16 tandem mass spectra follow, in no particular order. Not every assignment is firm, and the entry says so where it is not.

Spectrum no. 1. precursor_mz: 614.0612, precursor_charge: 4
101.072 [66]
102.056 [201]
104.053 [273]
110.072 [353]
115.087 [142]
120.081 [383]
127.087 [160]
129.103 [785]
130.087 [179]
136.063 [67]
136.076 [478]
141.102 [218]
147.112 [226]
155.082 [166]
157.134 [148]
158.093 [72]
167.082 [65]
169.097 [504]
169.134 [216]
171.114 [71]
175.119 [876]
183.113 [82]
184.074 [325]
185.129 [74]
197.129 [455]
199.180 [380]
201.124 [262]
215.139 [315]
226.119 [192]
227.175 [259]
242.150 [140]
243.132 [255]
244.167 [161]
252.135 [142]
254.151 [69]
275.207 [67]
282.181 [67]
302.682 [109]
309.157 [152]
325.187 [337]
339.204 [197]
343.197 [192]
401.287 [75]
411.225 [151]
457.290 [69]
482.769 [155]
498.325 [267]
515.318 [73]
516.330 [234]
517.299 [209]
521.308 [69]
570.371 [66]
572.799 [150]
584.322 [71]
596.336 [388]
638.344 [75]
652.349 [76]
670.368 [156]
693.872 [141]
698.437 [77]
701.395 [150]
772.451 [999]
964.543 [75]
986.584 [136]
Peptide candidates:
  GPATVLMPAIEIES(+79.97)PQQHAQKK	0.85
Molecular formula: C104H174N29O35PS; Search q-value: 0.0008
Labelled peaks: [(129.103, "y1-H2O"), (110.072, "imm(H)"), (104.053, "imm(M)"), (147.112, "y1"), (102.056, "imm(E)"), (226.119, "b3"), (130.087, "y1-NH3"), (155.082, "b2"), (127.087, "a2"), (670.368, "b7"), (482.769, "y8++"), (309.157, "b4-H2O"), (652.349, "b7-H2O"), (638.344, "y11-H3PO4++"), (964.543, "y8"), (521.308, "b6-H2O"), (275.207, "y2"), (101.072, "imm(Q)")]

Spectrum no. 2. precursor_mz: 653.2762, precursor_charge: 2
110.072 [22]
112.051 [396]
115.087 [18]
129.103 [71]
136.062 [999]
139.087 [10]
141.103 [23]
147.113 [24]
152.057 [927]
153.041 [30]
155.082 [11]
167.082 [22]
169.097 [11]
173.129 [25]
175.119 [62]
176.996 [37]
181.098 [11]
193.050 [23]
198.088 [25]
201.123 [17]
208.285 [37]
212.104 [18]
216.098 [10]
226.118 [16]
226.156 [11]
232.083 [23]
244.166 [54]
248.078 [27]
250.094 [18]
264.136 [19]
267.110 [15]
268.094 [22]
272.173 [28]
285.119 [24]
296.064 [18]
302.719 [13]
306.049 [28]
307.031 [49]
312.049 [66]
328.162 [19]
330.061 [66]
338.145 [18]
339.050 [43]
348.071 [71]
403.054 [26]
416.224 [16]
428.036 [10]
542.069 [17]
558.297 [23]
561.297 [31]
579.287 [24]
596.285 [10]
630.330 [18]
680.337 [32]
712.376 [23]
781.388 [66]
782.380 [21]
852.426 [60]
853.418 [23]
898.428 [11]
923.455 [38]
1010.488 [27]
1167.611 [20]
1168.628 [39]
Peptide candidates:
  S(+79.97)QSAATTYSGPR	0.90
Molecular formula: C50H81N16O23P; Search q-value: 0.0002
Labelled peaks: [(781.388, "y7"), (175.119, "y1"), (852.426, "y8"), (923.455, "y9"), (680.337, "y6"), (272.173, "y2"), (1010.488, "y10"), (198.088, "b2-H3PO4"), (285.119, "b3-H3PO4"), (579.287, "y5"), (296.064, "b2"), (416.224, "y4")]

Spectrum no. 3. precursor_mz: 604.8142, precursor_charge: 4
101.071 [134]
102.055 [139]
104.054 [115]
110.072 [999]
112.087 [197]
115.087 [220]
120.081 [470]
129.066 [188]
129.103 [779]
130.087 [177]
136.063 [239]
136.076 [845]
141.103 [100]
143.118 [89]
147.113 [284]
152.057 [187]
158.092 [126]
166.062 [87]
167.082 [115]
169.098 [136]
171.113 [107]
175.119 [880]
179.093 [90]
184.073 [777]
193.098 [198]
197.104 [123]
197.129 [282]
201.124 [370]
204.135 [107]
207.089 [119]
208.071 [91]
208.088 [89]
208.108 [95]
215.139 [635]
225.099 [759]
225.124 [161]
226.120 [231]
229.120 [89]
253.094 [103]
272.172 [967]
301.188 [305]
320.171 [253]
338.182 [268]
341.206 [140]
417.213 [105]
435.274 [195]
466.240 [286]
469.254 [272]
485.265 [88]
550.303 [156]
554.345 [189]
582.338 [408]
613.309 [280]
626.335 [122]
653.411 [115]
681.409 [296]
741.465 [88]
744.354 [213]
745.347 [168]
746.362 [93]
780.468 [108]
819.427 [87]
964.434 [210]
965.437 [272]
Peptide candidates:
  SRPQIVVAADET(+79.97)LVGSRPSTPR	0.40
  SRPQIVVAADETLVGSRPST(+79.97)PR	0.30
  SRPQIVVAADETLVGS(+79.97)RPSTPR	0.10
  SRPQIVVAADETLVGSRPS(+79.97)TPR	0.05
The doubt is over which residue is modified.
Labelled peaks, assuming the first: [(272.172, "y2"), (175.119, "y1"), (582.338, "b5"), (681.409, "b6"), (469.254, "b4"), (226.120, "b4-H2O++"), (112.087, "imm(R-NH3)"), (554.345, "a5"), (341.206, "b6++"), (102.055, "imm(E)"), (101.071, "imm(Q)"), (158.092, "y1-NH3"), (653.411, "a6"), (780.468, "b7"), (819.427, "y16-H3PO4++")]

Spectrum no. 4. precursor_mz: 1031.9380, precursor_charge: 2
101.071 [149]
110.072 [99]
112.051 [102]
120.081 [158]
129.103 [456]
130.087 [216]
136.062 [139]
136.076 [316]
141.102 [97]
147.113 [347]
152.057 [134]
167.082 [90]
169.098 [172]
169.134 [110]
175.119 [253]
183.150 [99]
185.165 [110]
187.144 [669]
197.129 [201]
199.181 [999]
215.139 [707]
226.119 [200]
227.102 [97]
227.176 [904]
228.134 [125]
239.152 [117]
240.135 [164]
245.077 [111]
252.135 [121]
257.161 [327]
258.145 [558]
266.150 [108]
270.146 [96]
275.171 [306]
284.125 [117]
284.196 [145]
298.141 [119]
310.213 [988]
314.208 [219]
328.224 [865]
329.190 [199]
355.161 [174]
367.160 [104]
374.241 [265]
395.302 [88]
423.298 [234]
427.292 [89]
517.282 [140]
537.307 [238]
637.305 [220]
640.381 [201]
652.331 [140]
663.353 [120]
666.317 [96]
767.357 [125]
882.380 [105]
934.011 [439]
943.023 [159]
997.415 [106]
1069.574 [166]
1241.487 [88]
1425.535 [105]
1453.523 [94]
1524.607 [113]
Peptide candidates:
  IITLVS(+79.97)DDEDDDDYVQK	0.99
Molecular formula: C84H132N19O39P; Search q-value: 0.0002
Labelled peaks: [(199.181, "a2"), (310.213, "b3-H2O"), (227.176, "b2"), (328.224, "b3"), (215.139, "int. IT"), (187.144, "int. IT-CO"), (258.145, "y2-NH3"), (129.103, "y1-H2O"), (147.113, "y1"), (257.161, "y2-H2O"), (136.076, "imm(Y)"), (275.171, "y2"), (374.241, "y3"), (537.307, "y4"), (423.298, "b4-H2O"), (314.208, "int. TLV"), (130.087, "y1-NH3"), (197.129, "int. IT-H2O"), (101.071, "imm(Q)"), (652.331, "y5"), (767.357, "y6"), (228.134, "int. VQ"), (1524.607, "y13-H3PO4"), (245.077, "int. DE"), (997.415, "y8"), (882.380, "y7"), (1425.535, "y12-H3PO4"), (427.292, "int. ITLV"), (1241.487, "y10")]

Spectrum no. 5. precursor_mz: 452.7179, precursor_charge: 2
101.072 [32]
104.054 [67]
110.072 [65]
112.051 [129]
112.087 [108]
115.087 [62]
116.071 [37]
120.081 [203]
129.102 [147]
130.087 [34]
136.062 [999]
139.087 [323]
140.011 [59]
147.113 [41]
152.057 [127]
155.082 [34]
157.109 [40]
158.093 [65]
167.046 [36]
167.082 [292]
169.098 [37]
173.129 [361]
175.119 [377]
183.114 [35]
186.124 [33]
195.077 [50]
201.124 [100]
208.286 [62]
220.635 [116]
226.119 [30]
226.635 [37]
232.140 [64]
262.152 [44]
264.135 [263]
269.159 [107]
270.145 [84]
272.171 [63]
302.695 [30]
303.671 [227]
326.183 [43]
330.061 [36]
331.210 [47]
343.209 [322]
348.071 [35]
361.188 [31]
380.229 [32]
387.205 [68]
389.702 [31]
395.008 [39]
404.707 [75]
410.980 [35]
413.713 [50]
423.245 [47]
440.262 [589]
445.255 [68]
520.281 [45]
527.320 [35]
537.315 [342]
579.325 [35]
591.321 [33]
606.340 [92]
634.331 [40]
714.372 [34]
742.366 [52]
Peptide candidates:
  SLS(+79.97)PPPAR	0.99
Molecular formula: C36H62N11O14P; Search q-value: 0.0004
Labelled peaks: [(440.262, "y4"), (175.119, "y1"), (173.129, "a2"), (537.315, "y5"), (343.209, "y3"), (303.671, "y6-H3PO4++"), (220.635, "y4++"), (112.087, "imm(R-NH3)"), (269.159, "y5++"), (201.124, "b2"), (606.340, "y6-H3PO4"), (270.145, "b3-H3PO4"), (158.093, "y1-NH3"), (326.183, "y3-NH3"), (157.109, "y1-H2O"), (183.114, "b2-H2O")]

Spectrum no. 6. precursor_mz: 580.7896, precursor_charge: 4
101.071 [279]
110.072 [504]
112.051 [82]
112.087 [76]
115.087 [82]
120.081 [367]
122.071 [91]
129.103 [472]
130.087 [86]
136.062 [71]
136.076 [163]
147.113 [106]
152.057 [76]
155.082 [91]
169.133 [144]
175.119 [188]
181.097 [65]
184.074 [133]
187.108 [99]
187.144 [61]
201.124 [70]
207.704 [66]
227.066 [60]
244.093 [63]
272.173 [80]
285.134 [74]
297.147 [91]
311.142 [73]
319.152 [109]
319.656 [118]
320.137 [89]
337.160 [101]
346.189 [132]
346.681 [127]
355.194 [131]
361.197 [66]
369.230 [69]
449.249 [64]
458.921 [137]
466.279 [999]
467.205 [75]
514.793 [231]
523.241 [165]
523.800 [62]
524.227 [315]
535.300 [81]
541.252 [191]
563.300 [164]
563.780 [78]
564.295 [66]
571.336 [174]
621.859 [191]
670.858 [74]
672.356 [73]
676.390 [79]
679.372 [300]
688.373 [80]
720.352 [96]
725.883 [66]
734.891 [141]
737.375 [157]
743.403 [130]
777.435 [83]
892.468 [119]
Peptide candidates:
  QAHFGPVQDTLTVRHS(+79.97)PPPR	0.95
Molecular formula: C99H155N32O31P; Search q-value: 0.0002
Labelled peaks: [(466.279, "y4"), (110.072, "imm(H)"), (120.081, "imm(F)"), (524.227, "b5-NH3"), (679.372, "y12-H3PO4++"), (101.071, "a1"), (514.793, "y9-H3PO4++"), (541.252, "b5"), (621.859, "y11-H3PO4++"), (175.119, "y1"), (571.336, "y10-H3PO4++"), (523.241, "b5-H2O"), (563.300, "b15+++"), (737.375, "b7"), (743.403, "y13-H3PO4++"), (319.656, "b6++"), (319.152, "b3-H2O"), (337.160, "b3"), (720.352, "b7-NH3"), (155.082, "int. GP"), (320.137, "b3-NH3"), (535.300, "y5-H3PO4"), (272.173, "y2"), (563.780, "y9++"), (112.087, "imm(R-NH3)"), (467.205, "b4-NH3"), (670.858, "y11++"), (285.134, "int. HF"), (311.142, "b6-NH3++"), (672.356, "y6-H3PO4"), (201.124, "int. TV"), (369.230, "y3"), (449.249, "y4-NH3"), (244.093, "int. QD")]

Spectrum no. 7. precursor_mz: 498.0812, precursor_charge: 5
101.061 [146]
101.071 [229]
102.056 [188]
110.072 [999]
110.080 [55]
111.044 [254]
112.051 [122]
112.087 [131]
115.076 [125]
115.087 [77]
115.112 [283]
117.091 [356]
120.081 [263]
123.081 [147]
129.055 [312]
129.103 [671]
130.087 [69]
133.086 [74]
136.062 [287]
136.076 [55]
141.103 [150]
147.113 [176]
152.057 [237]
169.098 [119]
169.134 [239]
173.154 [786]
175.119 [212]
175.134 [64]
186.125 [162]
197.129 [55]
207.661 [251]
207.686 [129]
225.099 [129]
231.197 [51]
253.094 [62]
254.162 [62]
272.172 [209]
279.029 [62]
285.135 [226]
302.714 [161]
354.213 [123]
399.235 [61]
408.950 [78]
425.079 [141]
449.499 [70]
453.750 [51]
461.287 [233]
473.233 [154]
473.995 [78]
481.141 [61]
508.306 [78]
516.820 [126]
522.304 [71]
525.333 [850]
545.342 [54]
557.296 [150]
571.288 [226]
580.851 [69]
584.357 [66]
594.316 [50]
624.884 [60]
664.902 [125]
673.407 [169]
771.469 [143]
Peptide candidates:
  KGS(+79.97)VAVVSHPVPAQPVRLPSRPK	0.65
  KGSVAVVS(+79.97)HPVPAQPVRLPSRPK	0.20
The doubt is over which residue is modified.
Labelled peaks, assuming the first: [(110.072, "imm(H)"), (525.333, "y9++"), (129.103, "y1-H2O"), (101.071, "imm(Q)"), (571.288, "b11++"), (147.113, "y1"), (673.407, "y12++"), (186.125, "b2"), (473.233, "b9++"), (771.469, "y14++"), (112.087, "imm(R-NH3)"), (516.820, "y9-NH3++"), (664.902, "y12-NH3++"), (354.213, "b4-H3PO4"), (169.098, "b2-NH3"), (522.304, "b11-H3PO4++"), (580.851, "y10-NH3++"), (130.087, "y1-NH3"), (584.357, "y5"), (624.884, "y11++")]

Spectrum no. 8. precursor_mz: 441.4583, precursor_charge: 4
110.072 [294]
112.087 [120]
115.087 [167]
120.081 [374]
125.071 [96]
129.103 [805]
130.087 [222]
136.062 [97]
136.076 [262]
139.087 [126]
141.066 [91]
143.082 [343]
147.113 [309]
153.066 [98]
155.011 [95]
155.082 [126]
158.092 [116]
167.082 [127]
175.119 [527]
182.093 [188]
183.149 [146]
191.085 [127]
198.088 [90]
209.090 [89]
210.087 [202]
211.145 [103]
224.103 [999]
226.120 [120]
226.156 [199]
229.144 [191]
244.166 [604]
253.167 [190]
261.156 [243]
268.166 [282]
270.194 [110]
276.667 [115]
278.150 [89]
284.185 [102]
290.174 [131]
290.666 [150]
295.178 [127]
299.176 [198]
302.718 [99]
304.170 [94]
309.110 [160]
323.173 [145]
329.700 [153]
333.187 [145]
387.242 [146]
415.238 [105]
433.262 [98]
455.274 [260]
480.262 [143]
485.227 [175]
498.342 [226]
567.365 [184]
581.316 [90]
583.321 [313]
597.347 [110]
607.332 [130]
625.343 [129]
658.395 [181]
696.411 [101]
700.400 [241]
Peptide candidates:
  T(+79.97)GGATPSHASKPSVGGSGK	0.20
  TGGAT(+79.97)PSHASKPSVGGSGK	0.20
  TGGATPSHASKPS(+79.97)VGGSGK	0.10
  TGGATPS(+79.97)HASKPSVGGSGK	0.05
The doubt is over which residue is modified.
Labelled peaks, assuming the first: [(129.103, "y1-H2O"), (147.113, "y1"), (110.072, "imm(H)"), (130.087, "y1-NH3"), (141.066, "b2-H3PO4"), (198.088, "b3-H3PO4")]

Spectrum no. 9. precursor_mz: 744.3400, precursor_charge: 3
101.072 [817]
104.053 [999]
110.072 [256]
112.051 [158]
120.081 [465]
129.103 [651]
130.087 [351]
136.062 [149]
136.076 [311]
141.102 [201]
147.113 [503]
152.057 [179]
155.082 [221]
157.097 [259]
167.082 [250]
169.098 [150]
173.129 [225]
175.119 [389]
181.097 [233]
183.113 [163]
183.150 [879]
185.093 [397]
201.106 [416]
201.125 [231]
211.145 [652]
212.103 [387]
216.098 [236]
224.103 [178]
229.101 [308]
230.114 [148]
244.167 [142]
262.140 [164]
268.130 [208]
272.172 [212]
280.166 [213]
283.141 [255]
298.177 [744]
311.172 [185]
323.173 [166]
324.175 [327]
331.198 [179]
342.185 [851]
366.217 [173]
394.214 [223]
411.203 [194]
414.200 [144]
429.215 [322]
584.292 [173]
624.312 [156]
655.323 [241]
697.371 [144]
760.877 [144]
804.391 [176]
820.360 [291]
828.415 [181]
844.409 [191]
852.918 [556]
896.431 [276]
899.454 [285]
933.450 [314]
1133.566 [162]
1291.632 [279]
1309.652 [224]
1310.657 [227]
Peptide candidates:
  MPLSPSTQGTSIISRDS(+79.97)MDK	0.55
  MPLSPSTQGTSIIS(+79.97)RDSMDK	0.40
The doubt is over which residue is modified.
Labelled peaks, assuming the first: [(104.053, "imm(M)"), (342.185, "b3"), (101.072, "imm(Q)"), (298.177, "int. PLS"), (129.103, "y1-H2O"), (852.918, "y16-H3PO4++"), (147.113, "y1"), (201.106, "a2"), (130.087, "y1-NH3"), (324.175, "b3-H2O"), (429.215, "b4"), (933.450, "y8-H3PO4"), (229.101, "b2"), (820.360, "y7-H3PO4"), (1291.632, "y12-H3PO4"), (896.431, "y17-H3PO4++"), (280.166, "int. PLS-H2O"), (411.203, "b4-H2O"), (804.391, "y15-H3PO4++"), (262.140, "y2"), (1133.566, "y10-H3PO4"), (760.877, "y14-H3PO4++"), (414.200, "int. PSTQ")]

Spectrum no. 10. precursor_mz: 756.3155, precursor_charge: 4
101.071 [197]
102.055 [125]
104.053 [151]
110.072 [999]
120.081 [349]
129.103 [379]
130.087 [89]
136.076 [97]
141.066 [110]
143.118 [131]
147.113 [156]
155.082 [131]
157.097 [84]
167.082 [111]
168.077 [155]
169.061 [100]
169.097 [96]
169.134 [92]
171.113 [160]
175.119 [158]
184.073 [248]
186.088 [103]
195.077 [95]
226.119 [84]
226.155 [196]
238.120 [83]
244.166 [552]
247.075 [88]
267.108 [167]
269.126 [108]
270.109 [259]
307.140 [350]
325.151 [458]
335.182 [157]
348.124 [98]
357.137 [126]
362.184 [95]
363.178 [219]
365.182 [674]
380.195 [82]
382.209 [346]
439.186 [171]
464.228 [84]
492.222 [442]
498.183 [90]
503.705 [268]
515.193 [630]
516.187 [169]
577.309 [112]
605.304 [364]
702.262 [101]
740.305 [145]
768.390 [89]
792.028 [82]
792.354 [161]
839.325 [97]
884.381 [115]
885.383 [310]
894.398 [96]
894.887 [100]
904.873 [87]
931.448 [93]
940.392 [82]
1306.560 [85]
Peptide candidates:
  QGTMDPGAHELPGSDTEDHYSDAISS(+79.97)PK	0.45
  QGTMDPGAHELPGSDTEDHYSDAIS(+79.97)SPK	0.10
  QGTMDPGAHELPGSDTEDHYS(+79.97)DAISSPK	0.05
The doubt is over which residue is modified.
Labelled peaks, assuming the first: [(110.072, "imm(H)"), (515.193, "b5-H2O"), (244.166, "y2"), (492.222, "int. PGAHE"), (129.103, "y1-H2O"), (605.304, "int. PGAHEL"), (503.705, "b10-H2O++"), (270.109, "b3-NH3"), (363.178, "int. PGAH"), (101.071, "a1"), (226.155, "y2-H2O"), (439.186, "b9-H2O++"), (147.113, "y1"), (168.077, "b2-H2O"), (104.053, "imm(M)"), (740.305, "b8-H2O"), (102.055, "imm(E)"), (884.381, "y8"), (269.126, "b3-H2O"), (186.088, "b2"), (169.061, "b2-NH3"), (348.124, "int. TMD"), (136.076, "imm(Y)"), (894.398, "y17-H3PO4++"), (362.184, "int. HEL-H2O"), (130.087, "y1-NH3"), (1306.560, "b25++"), (226.119, "int. PGA"), (157.097, "y3-H3PO4++"), (380.195, "int. HEL")]

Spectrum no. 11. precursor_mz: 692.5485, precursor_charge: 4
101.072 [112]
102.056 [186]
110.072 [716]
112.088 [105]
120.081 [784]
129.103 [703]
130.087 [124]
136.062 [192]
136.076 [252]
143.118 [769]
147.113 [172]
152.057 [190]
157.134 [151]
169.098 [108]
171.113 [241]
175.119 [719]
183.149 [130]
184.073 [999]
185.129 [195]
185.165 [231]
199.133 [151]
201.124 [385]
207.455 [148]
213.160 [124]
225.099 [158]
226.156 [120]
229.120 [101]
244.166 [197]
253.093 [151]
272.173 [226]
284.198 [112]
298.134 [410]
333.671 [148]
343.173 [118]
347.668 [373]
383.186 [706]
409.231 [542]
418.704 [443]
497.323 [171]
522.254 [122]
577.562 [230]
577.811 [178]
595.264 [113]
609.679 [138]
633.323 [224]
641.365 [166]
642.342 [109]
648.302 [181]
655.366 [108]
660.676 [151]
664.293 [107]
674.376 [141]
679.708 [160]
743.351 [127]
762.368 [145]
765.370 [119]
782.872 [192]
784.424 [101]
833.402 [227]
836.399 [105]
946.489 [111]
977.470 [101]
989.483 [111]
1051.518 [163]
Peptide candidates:
  GLGSSHGQTLS(+79.97)PGGS(+79.97)SHNLAESHPHR	0.15
  GLGSS(+79.97)HGQTLS(+79.97)PGGSSHNLAESHPHR	0.15
  GLGS(+79.97)SHGQTLS(+79.97)PGGSSHNLAESHPHR	0.15
  GLGSSHGQTLS(+79.97)PGGSS(+79.97)HNLAESHPHR	0.15
The doubt is over which residue is modified.
Labelled peaks, assuming the first: [(143.118, "a2"), (175.119, "y1"), (110.072, "imm(H)"), (409.231, "y3"), (171.113, "b2"), (833.402, "y7"), (633.323, "y5"), (782.872, "y15-H3PO4++"), (102.056, "imm(E)"), (762.368, "y6"), (522.254, "y9-NH3++"), (101.072, "imm(Q)"), (946.489, "y8"), (112.088, "imm(R-NH3)")]

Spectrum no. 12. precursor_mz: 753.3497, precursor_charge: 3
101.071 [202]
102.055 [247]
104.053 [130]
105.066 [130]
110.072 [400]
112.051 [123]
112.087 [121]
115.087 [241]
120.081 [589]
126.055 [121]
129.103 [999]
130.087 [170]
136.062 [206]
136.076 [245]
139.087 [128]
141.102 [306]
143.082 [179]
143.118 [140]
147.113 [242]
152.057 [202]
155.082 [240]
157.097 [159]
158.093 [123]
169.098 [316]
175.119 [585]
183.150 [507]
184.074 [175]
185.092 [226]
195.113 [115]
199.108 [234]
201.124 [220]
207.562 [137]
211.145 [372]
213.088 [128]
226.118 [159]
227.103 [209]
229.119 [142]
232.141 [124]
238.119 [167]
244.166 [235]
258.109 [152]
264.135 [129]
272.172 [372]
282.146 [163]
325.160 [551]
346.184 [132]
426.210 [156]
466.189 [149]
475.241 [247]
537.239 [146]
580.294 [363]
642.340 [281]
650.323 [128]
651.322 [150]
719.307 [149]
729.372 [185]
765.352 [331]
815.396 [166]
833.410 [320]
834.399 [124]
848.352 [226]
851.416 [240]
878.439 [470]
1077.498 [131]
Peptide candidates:
  LDLDGHNLPPS(+79.97)PAPSSPHNGR	0.75
  LDLDGHNLPPSPAPSS(+79.97)PHNGR	0.10
The doubt is over which residue is modified.
Labelled peaks, assuming the first: [(175.119, "y1"), (325.160, "y6-H2O++"), (878.439, "b8"), (110.072, "imm(H)"), (580.294, "y5"), (765.352, "b7"), (833.410, "y8-H2O"), (851.416, "y8"), (201.124, "a2"), (426.210, "y8++"), (229.119, "b2"), (346.184, "y3"), (232.141, "y2"), (158.093, "y1-NH3"), (112.087, "imm(R-NH3)")]

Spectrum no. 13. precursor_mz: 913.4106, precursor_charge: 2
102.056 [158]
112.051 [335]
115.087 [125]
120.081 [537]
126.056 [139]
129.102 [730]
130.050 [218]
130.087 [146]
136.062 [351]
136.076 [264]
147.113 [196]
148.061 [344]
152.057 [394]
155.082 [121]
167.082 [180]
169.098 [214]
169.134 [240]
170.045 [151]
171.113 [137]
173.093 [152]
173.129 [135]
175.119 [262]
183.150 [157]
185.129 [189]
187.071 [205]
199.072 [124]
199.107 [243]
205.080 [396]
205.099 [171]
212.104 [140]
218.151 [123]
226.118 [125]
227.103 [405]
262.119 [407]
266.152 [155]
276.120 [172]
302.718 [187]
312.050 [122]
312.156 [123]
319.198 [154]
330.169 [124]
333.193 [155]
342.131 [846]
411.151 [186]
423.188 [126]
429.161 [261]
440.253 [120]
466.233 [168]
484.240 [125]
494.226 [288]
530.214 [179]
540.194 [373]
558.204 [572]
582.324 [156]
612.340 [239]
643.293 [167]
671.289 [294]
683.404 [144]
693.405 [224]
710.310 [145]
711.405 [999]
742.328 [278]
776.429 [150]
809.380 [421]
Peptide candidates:
  KTDLT(+79.97)AVPEDSELAAGE	0.55
  KT(+79.97)DLTAVPEDSELAAGE	0.30
The doubt is over which residue is modified.
Labelled peaks, assuming the first: [(711.405, "b7-H3PO4"), (342.131, "int. PED"), (558.204, "int. PEDSE"), (809.380, "b7"), (205.080, "y2"), (148.061, "y1"), (671.289, "int. PEDSEL"), (429.161, "int. PEDS"), (612.340, "b6-H3PO4"), (130.050, "y1-H2O"), (187.071, "y2-H2O"), (276.120, "y3"), (102.056, "imm(E)"), (710.310, "b6"), (440.253, "b4-H2O")]

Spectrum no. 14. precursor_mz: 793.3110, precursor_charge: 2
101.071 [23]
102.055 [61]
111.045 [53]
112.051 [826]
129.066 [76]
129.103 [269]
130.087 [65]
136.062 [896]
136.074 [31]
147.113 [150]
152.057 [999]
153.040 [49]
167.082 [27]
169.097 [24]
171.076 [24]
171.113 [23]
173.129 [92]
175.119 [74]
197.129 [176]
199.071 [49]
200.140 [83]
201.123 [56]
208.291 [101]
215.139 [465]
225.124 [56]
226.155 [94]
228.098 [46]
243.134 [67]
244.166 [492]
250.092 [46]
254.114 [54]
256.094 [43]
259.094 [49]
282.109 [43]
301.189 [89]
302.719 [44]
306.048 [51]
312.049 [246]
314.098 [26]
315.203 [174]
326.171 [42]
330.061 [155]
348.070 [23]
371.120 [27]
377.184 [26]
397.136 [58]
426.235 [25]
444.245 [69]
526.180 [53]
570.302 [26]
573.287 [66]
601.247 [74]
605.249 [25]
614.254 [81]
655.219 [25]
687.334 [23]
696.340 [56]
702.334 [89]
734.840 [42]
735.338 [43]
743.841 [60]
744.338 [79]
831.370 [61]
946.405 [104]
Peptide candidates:
  EIT(+79.97)SEDEEEEAPK	0.50
  EITS(+79.97)EDEEEEAPK	0.50
The doubt is over which residue is modified.
Labelled peaks, assuming the first: [(244.166, "y2"), (215.139, "a2"), (129.103, "y1-H2O"), (315.203, "y3"), (147.113, "y1"), (946.405, "y8"), (226.155, "y2-H2O"), (702.334, "y6"), (444.245, "y4"), (243.134, "b2"), (573.287, "y5"), (130.087, "y1-NH3"), (831.370, "y7"), (102.055, "a1"), (225.124, "b2-H2O"), (326.171, "b3-H3PO4"), (426.235, "y4-H2O")]

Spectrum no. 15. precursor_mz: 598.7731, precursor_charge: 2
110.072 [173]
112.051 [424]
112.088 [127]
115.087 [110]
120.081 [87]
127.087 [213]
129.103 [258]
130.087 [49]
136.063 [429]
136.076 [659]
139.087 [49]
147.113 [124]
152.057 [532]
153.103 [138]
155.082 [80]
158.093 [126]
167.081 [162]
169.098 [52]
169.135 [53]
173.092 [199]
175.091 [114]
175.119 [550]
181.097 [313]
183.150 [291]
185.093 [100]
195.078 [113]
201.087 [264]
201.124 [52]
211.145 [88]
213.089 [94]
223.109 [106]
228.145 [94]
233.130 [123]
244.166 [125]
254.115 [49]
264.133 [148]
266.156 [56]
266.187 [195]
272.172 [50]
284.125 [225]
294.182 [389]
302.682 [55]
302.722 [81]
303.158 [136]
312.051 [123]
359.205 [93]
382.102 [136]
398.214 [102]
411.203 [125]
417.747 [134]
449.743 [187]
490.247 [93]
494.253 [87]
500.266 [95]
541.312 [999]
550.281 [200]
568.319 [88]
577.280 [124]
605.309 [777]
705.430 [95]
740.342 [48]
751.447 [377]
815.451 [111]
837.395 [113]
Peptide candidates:
  AET(+79.97)PIPSVM(+15.99)R	0.90
Molecular formula: C47H82N13O19PS; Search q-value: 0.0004
Labelled peaks: [(541.312, "y5-CH4SO"), (605.309, "y5"), (175.119, "y1"), (751.447, "y7-CH4SO"), (201.087, "b2"), (284.125, "b3-H3PO4"), (173.092, "a2"), (449.743, "y8-H3PO4++"), (382.102, "b3"), (303.158, "y5++"), (112.088, "imm(R-NH3)"), (158.093, "y1-NH3"), (815.451, "y7"), (490.247, "y4-H2O")]

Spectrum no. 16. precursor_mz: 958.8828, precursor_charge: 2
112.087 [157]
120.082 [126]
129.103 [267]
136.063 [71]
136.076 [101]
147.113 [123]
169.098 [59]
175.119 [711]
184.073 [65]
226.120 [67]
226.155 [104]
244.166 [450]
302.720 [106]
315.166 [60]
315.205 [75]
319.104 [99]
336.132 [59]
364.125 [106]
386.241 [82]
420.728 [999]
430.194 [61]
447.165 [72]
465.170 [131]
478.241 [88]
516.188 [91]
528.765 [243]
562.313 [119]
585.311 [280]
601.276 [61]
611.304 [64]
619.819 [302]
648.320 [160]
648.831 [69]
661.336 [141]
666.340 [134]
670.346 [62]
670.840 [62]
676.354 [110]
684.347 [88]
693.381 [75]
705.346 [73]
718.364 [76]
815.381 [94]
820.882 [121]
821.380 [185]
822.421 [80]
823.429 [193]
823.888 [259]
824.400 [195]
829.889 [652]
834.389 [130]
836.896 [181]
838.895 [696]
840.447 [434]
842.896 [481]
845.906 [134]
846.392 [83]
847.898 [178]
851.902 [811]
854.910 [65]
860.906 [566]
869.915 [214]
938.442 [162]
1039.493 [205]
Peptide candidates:
  (-17.03)-QS(+79.97)SNTS(+79.97)LTDFNTFRR	0.60
  (-17.03)-QSS(+79.97)NTS(+79.97)LTDFNTFRR	0.30
The doubt is over which residue is modified.
Labelled peaks, assuming the first: [(175.119, "y1"), (840.447, "y6"), (619.819, "y10-H3PO4++"), (585.311, "y9++"), (528.765, "y8++"), (1039.493, "y8-NH3"), (823.429, "y6-NH3"), (938.442, "y7-NH3"), (112.087, "imm(R-NH3)"), (120.082, "imm(F)"), (562.313, "y4-NH3"), (676.354, "y5-NH3"), (478.241, "y7++"), (693.381, "y5"), (670.346, "y11-H3PO4++")]

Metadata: Sample from Neurospora crassa. Digestion: trypsin. Instrument used: Q Exactive.